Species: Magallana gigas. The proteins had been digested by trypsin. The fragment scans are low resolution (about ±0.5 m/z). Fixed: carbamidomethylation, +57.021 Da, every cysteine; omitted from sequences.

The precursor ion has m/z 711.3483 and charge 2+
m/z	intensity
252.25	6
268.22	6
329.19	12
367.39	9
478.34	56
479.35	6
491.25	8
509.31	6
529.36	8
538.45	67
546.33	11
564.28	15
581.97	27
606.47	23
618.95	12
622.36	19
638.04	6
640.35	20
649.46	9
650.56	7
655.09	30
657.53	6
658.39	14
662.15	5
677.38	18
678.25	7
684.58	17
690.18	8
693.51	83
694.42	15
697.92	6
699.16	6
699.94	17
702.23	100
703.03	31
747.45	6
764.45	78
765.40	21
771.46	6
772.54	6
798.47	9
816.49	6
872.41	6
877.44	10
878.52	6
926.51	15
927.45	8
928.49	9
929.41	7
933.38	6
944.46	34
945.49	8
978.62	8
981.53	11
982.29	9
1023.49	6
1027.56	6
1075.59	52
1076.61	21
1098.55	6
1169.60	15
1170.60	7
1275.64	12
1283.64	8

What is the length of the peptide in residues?
Residue count: 14.

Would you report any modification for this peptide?
None.

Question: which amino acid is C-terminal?
Lysine (K).

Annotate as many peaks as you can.
329.19 (b4-H2O), 478.34 (y4), 479.35 (y4 isotope), 529.36 (y10-H2O++), 538.45 (y10++), 581.97 (y11++), 606.47 (y5), 640.35 (b7-H2O), 658.39 (b7), 677.38 (y6), 678.25 (y6 isotope), 702.23 (parent-H2O++), 747.45 (y7-NH3), 764.45 (y7), 765.40 (y7 isotope), 798.47 (b9-H2O), 816.49 (b9), 877.44 (y8), 878.52 (y8 isotope), 926.51 (b10-H2O), 944.46 (b10), 945.49 (b10 isotope), 978.62 (y9), 1023.49 (b11-H2O), 1075.59 (y10), 1076.61 (y10 isotope), 1275.64 (b13)

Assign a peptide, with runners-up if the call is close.
DGSSPTISAQPAYK
Match confidence: 0.99

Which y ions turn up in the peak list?
y4, y5, y6, y7, y8, y9, y10 and y11.

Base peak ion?
That's parent-H2O++ at m/z 702.23, in other words the whole peptide after loss of water.

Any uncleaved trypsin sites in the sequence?
Zero.

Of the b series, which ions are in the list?
b7, b9, b10 and b13.